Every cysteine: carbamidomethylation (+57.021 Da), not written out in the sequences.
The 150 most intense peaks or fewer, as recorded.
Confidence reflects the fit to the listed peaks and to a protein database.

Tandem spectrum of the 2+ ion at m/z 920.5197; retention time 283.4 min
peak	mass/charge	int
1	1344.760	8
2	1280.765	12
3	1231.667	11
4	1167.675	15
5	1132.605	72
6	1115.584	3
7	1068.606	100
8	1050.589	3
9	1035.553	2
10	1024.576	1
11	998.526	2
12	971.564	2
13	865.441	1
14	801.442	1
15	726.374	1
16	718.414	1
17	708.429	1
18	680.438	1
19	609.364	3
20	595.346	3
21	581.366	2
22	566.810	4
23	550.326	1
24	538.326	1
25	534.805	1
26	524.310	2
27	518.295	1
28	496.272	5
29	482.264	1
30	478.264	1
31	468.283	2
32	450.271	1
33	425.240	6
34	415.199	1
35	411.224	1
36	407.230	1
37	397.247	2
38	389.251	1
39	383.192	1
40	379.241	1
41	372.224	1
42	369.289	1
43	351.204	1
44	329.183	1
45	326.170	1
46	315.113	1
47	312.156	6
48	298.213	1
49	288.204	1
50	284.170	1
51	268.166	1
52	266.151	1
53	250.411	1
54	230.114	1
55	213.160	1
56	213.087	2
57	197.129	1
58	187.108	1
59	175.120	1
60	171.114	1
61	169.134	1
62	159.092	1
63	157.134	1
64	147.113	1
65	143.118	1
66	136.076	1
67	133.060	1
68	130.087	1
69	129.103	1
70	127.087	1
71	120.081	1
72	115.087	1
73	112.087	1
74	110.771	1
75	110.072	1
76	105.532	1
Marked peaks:
112.087,imm R-NH3
157.134,a2+
175.120,y1+
268.166,internal PGL
288.204,y2+
312.156,internal PDV
326.170,internal LPD
372.224,y3-NH3+
389.251,y3+
415.199,internal PGLM(ox)
425.240,internal LPDV
468.283,a5+
478.264,b5-H2O+
496.272,b5+
518.295,y4+
524.310,internal PDVLV
534.805,y10-CH4SO++
566.810,y10++
581.366,a6+
609.364,b6+
680.438,a7+
708.429,b7+
718.414,y6+
865.441,y7+
1035.553,y9+
1068.606,y10-CH4SO+
1115.584,y10-NH3+
1132.605,y10+
1167.675,y11-CH4SO+
1231.667,y11+
1280.765,y12-CH4SO+
1344.760,y12+
Possible peptides:
#1 ALPDVLVPGLM(ox)SIETLR, high
Molecular formula: C82H142N20O25S
Matched intensity: 91%
Bond coverage: 10 of 16

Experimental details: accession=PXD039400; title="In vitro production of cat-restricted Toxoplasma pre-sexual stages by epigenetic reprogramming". Species listed for the study: Homo sapiens and Toxoplasma gondii RH. For digestion, trypsin was used. Mass spectrometer used: Q Exactive HF.